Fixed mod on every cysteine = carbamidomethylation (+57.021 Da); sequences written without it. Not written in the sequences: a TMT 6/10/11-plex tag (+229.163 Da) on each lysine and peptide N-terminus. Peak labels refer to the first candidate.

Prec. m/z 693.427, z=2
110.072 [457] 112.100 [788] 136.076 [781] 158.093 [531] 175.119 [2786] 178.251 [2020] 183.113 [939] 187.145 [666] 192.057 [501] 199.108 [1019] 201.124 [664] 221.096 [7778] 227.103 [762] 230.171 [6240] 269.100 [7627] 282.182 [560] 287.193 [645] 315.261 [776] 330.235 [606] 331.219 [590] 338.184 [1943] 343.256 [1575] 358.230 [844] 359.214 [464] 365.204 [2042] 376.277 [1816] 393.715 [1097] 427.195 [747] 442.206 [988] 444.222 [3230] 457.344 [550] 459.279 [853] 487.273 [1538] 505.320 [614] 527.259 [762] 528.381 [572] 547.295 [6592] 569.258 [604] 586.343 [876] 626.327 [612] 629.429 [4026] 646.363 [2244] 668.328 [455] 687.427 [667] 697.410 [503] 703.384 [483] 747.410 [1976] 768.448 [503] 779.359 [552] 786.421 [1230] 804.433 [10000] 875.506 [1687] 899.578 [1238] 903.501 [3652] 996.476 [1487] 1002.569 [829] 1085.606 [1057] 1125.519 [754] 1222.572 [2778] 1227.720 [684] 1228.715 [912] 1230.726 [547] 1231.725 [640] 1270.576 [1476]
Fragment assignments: y1 +K (376.277) | y2 +E (505.320) | y6 (899.578) | b1 +G (287.193) | b2 +A (358.230) | b3 +E (487.273) | b5 +PL (697.410) | b6 +A (768.448) | a2 (330.235) | a3 (459.279) | tag ion (230.171)
Top candidate: GAEPLALEK, fairly high, 90%
PTMs: only the fixed ones; Formula: C57[13C]8H110N12[15N]2O18; Calculated monoisotopic mass: 1384.8332 Da; Source protein: Flagellar biosynthesis protein FlhF (Dhaf_4133, B8FTQ0); Position in protein: 95-103; Species: Desulfitobacterium hafniense

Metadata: Organism(s): Desulfitobacterium hafniense DCB-2. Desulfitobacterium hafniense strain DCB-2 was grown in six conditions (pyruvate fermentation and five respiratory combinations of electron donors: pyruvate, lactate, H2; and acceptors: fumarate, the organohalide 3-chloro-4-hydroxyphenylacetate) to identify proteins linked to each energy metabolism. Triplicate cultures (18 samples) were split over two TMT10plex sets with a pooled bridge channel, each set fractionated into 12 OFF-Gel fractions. Recorded for this sample: strain: DCB-2; material: cells; extract: OFF-Gel peptide fraction; fraction: 01. The digesting enzyme was trypsin. For these measurements the instrument was Orbitrap Fusion Lumos and fragmentation was done by HCD.